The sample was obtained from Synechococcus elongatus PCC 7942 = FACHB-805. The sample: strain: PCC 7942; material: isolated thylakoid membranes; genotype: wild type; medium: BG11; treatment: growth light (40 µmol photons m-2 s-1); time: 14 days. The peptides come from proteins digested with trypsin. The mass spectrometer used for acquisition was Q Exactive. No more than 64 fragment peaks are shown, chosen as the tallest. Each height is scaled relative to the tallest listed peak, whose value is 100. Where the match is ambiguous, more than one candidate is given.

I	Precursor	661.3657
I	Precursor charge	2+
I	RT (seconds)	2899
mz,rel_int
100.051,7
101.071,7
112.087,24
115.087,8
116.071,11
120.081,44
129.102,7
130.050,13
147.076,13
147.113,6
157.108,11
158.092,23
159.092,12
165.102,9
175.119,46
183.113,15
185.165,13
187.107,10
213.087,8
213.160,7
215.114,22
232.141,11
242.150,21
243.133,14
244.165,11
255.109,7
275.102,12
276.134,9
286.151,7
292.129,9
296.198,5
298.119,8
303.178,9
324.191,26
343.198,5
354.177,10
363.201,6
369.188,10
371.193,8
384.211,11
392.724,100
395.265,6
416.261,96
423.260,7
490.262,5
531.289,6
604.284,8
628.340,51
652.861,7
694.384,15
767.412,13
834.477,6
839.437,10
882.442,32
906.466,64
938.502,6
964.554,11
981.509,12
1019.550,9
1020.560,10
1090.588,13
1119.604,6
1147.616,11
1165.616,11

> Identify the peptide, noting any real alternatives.
(-17.03)-QVLVDRPDLAGR
Reliability: 0.99
Other candidates: none in contention

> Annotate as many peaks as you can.
| m/z | ion |
|---|---|
| 392.72 | y7(2+) |
| 416.26 | y4 |
| 906.47 | b8 |
| 628.34 | y6 |
| 175.12 | y1 |
| 882.44 | y8-17 |
| 324.19 | b3 |
| 112.09 | imm(R-17) |
| 158.09 | y1-17 |
| 215.11 | y2-17 |
| 242.15 | LAG internal |
| 183.11 | a2 |
| 694.38 | b6 |
| 185.17 | VL-28 internal |
| 1090.59 | b10 |
| 767.41 | y7-17 |
| 981.51 | y9-17 |
| 157.11 | y1-18 |
| 1147.62 | b11 |
| 384.21 | y7-17(2+) |
| 232.14 | y2 |
| 369.19 | DRP internal |
| 1020.56 | b9 isotope |
| 1019.55 | b9 |
| 303.18 | y3 |
| 213.09 | PD internal |
| 423.26 | b4 |
| 213.16 | VL internal |
| 101.07 | imm(Q) |
| 286.15 | y3-17 |
| 395.27 | a4 |
| 531.29 | y5 |
| 296.20 | a3 |

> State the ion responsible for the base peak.
At m/z 392.724 the ion is y7(2+), which denotes the last 7 residues (RPDLAGR), charge 2+.

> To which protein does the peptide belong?
ATP-dependent zinc metalloprotease FtsH (ftsH, Q31NM5), residues 335 to 346 (not unique: other genes encoding it, 1).

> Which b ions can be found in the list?
b3, b4, b6, b8, b9, b10 and b11.